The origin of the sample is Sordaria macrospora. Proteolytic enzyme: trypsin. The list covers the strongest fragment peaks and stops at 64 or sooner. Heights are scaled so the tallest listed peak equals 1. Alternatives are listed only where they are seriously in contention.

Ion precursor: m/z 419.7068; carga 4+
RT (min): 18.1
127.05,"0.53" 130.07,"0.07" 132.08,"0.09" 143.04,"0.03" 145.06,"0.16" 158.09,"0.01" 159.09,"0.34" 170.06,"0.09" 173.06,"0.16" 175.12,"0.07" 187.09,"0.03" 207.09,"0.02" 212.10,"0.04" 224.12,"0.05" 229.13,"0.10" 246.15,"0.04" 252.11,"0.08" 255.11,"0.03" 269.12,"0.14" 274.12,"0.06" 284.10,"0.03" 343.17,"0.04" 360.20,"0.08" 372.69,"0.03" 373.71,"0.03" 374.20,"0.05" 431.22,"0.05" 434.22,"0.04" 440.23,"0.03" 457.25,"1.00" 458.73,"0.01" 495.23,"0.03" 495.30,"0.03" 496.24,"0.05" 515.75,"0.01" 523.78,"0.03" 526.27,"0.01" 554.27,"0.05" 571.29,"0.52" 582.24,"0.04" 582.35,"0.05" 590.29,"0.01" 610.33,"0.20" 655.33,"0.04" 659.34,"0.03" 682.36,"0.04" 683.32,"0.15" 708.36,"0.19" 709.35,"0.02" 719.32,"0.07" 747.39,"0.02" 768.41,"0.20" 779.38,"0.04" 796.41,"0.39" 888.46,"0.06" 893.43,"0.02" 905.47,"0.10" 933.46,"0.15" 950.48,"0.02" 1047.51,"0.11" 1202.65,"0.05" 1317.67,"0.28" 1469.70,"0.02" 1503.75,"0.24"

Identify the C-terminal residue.
Residue: arginine (R).

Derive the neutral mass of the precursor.
That works out to 1674.798 Da: (m/z − 1.00728) × 4.

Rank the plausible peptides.
GDWDRPGALHNPNAR 0.99

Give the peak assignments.
457.25 = y4 | 571.29 = y5 | 159.09 = imm W | 1317.67 = y12 | 1503.75 = y13 | 708.36 = y6 | 173.06 = b2 | 145.06 = a2 | 229.13 = y4 2+ | 360.20 = y3 | 252.11 = int HN | 175.12 = y1 | 554.27 = y5-NH3 | 1202.65 = y11 | 343.17 = y3-NH3 | 246.15 = y2 | 212.10 = int NP | 523.78 = y10 2+ | 440.23 = y4-NH3 | 659.34 = y12 2+ | 158.09 = y1-NH3

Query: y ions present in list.
y1, y2, y3, y4, y5, y6, y10, y11, y12 and y13.

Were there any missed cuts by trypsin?
No, none.